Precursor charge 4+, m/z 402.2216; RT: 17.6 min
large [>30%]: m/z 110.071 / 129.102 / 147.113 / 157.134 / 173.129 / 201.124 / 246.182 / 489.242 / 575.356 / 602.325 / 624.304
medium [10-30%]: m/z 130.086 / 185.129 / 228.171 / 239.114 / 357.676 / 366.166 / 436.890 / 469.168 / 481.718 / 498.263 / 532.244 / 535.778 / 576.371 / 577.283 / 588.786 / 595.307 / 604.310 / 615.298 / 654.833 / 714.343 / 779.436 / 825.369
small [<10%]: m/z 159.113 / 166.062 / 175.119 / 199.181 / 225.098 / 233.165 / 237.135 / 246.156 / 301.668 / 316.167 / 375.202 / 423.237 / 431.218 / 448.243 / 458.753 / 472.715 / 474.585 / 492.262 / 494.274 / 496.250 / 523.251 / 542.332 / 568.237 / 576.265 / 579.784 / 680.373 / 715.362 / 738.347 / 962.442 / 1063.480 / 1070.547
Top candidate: LALTHSGLVHESDVK (99%)
PTMs: none; Elemental formula: C70H116N20O23; Theoretical neutral mass: 1604.8522 Da; Precursor mass error: +3.2 ppm; Backbone bonds with an ion: 12 of 14; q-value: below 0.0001; Order not shown by the fragments: L8-V9, S12-D13
Identified fragments: [(129.102, "y1-H2O"), (246.182, "y2"), (157.134, "a2"), (110.071, "Imm-H"), (147.113, "y1"), (185.129, "b2"), (577.283, "y5"), (604.310, "y11²⁺"), (469.168, "int(HESD)"), (130.086, "y1-NH3"), (654.833, "y12²⁺"), (436.890, "y12³⁺"), (714.343, "y6"), (498.263, "y14³⁺"), (535.778, "y10²⁺"), (595.307, "y11-H2O²⁺"), (357.676, "y6²⁺"), (228.171, "y2-H2O"), (1070.547, "y10"), (474.585, "y13³⁺"), (680.373, "b7"), (492.262, "y9²⁺"), (448.243, "y4"), (431.218, "y4-NH3"), (423.237, "int(ALTH)")]

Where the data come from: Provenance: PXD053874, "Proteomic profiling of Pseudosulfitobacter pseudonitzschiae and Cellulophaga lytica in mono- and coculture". The study's record names Cellulophaga lytica and Pseudosulfitobacter pseudonitzschiae. Sample details: material: cells from agar colonies; medium: RMAR agar (1.2% agar). Peptides were generated by digestion with trypsin. Instrument = Orbitrap Exploris 480; fragmentation = HCD.